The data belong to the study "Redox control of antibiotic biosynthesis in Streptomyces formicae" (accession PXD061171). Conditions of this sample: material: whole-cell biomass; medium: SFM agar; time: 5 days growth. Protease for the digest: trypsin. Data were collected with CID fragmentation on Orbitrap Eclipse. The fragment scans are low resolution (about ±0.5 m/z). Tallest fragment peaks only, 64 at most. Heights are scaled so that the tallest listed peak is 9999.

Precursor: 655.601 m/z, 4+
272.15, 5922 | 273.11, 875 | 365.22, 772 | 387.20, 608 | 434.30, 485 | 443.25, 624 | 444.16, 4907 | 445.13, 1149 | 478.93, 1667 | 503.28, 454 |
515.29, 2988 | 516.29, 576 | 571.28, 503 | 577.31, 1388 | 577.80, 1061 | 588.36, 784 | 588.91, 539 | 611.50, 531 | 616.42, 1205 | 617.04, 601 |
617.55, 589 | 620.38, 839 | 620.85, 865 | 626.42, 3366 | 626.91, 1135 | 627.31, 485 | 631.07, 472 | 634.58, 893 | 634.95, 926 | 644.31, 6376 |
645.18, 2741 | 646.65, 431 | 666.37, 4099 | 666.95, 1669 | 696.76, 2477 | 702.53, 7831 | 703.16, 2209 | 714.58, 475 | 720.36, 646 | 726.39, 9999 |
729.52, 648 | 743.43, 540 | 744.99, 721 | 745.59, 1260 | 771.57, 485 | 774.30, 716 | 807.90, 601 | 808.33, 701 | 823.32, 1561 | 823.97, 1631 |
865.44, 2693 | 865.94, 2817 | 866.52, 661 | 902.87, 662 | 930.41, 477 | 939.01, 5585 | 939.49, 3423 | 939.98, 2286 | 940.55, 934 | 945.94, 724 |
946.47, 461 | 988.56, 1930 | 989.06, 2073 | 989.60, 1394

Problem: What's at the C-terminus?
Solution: Arginine (R)

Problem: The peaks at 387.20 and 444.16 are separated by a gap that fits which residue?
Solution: The gap comes to 56.96. The residue that fits is glycine (G), residue mass 57.02.

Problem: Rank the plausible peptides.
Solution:
1) [TMTpro]-VVLLSSANSRPWDFVEAGDPR | 0.99

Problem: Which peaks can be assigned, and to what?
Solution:
272.15 y2
387.20 y3
444.16 y4
515.29 y5
644.31 y6
743.43 y7
823.32 y14++
945.94 y17++
616.42 b3
729.52 b4
666.37 b10++
807.90 b12++
865.94 b13++
939.01 b14++
988.56 b15++
445.13 y4 M+1
516.29 y5 M+1
645.18 y6 M+1